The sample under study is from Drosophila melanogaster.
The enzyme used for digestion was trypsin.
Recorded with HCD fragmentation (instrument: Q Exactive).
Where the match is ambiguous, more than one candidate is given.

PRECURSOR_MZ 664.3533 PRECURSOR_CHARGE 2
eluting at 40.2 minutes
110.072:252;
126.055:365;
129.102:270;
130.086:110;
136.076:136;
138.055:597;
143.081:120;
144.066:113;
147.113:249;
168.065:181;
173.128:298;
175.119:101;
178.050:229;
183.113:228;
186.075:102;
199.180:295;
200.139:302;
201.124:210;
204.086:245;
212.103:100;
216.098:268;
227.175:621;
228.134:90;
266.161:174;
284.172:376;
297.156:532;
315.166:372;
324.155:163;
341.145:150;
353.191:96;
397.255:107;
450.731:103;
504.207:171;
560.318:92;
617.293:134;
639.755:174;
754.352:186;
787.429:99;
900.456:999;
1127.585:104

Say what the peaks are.
immonium H (110.072); y1-18 (129.102); y1-17 (130.086); immonium Y (136.076); y1 (147.113); a2 (173.128); b2-18 (183.113); internal NL-28 (200.139); b2 (201.124); internal PN (212.103); internal TN (216.098); internal NL (228.134); y2-18 (266.161); y2 (284.172); b3-18 (297.156); b3 (315.166); internal PNE (341.145); y3 (397.255); y7^2+ (450.731); internal PNEY (504.207); y4 (560.318); internal PNEYL (617.293); internal PNEYLH (754.352); y7 (900.456); y9 (1127.585)

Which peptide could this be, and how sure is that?
VTNLPNEYLHK 0.99